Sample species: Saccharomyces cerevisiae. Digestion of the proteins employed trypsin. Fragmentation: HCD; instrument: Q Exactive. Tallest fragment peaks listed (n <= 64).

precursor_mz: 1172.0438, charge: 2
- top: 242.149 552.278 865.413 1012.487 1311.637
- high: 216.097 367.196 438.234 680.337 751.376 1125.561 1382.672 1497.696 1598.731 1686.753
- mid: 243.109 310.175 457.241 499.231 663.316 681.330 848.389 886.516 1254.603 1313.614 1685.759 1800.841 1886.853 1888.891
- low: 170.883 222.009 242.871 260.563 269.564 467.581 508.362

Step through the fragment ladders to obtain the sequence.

In neutral form, the 2+ precursor at m/z 1172.0438 has a mass of 2342.073 Da.

The y ions, taken from the C-terminus, build up from water plus a proton (19.018):
y2 310.175: +291.157 = a gap consistent with K + Y
y3 367.196: +57.021 = G
y4 438.234: +71.038 = A
y5 552.278: +114.044 = N
y6 680.337: +128.059 = Q
y7 751.376: +71.039 = A
y8 865.413: +114.037 = N
y9 1012.487: +147.074 = F
y10 1125.561: +113.074 = L/I
y11 1254.603: +129.042 = E
y12 1311.637: +57.034 = G
y13 1382.672: +71.035 = A
y14 1497.696: +115.024 = D
y15 1598.731: +101.035 = T
y16 1685.759: +87.028 = S
y18 1886.853: +201.094 = a gap consistent with N + S
Delta (MH+ - last y): 456.23 = an unresolved gap

With a proton (1.007) as the starting point, the b ladder from the N-terminus reads:
b2 242.149: +241.142 = a gap consistent with L/I + Q
b4 457.241: +215.092 = a gap consistent with N + T, or Q + S

From these steps alone: {241.142}{215.092}{201.094}STDAGELFNAQNAG{291.157}. L = Leu or Ile.

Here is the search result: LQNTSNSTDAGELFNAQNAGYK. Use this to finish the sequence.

241.142: LQ, 241.143 by calculation
215.092: NT, 215.091 by calculation
201.094: SN, 201.075 by calculation
291.157: YK, 291.158 by calculation
Peptide mass: 2342.077 Da (calculated).

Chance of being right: 99%
Peaks accounted for: y2 +YK = 310.175; y3 +G = 367.196; y4 +A = 438.234; y5 +N = 552.278; y6 +Q = 680.337; y7 +A = 751.376; y8 +N = 865.413; y9 +F = 1012.487; y10 +L = 1125.561; y11 +E = 1254.603; y12 +G = 1311.637; y13 +A = 1382.672; y14 +D = 1497.696; y15 +T = 1598.731; y16 +S = 1685.759; y18 +SN = 1886.853; b2 +LQ = 242.149; b4 +NT = 457.241; y6-NH3 = 663.316; y8-NH3 = 848.389; b13-H2O = 1313.614; internal NT = 216.097; internal QN = 243.109; y16 13C = 1686.753